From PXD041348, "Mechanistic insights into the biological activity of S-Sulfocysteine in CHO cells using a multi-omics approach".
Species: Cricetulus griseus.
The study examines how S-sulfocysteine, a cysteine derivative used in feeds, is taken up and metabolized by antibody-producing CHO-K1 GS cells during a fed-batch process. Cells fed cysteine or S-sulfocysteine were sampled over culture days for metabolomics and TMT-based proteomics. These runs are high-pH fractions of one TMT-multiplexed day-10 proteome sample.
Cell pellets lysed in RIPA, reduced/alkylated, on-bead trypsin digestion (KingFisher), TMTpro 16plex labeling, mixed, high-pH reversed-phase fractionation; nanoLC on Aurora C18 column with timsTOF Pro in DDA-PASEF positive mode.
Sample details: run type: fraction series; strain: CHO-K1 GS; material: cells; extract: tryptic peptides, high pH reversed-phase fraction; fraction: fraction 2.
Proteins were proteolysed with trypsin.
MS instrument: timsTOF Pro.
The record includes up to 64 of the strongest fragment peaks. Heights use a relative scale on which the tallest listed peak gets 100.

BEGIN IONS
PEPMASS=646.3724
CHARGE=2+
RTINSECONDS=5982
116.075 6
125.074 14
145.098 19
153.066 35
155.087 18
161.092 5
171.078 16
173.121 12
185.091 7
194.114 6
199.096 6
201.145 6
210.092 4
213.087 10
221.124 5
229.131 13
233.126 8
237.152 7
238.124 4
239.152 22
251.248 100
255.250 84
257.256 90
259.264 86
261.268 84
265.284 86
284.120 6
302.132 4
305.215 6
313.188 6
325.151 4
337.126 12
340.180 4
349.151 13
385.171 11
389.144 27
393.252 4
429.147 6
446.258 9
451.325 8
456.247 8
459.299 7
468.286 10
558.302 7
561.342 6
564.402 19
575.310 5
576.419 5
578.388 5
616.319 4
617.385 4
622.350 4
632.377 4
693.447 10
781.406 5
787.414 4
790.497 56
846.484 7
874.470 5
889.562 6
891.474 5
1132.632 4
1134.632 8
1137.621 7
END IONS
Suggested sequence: (ac)-STATVPELK(tmtpro)
Certainty: 90%
PTMs: acetylation on the N-terminus and a TMTpro tag on K9 | Chemical formula: C51[13C]7H99N11[15N]2O19 | Theoretical neutral mass: 1290.7356 Da | Explained intensity: 13% | Bonds covered: 6 of 8 | Order not shown by the fragments: S1-A3
Annotation: 213.09 = b2-H2O | 284.12 = b3-H2O | 302.13 = b3 | 305.22 = intact tag | 385.17 = b4-H2O | 451.33 = y1 | 564.40 = y2 | 693.45 = y3 | 790.50 = y4 | 889.56 = y5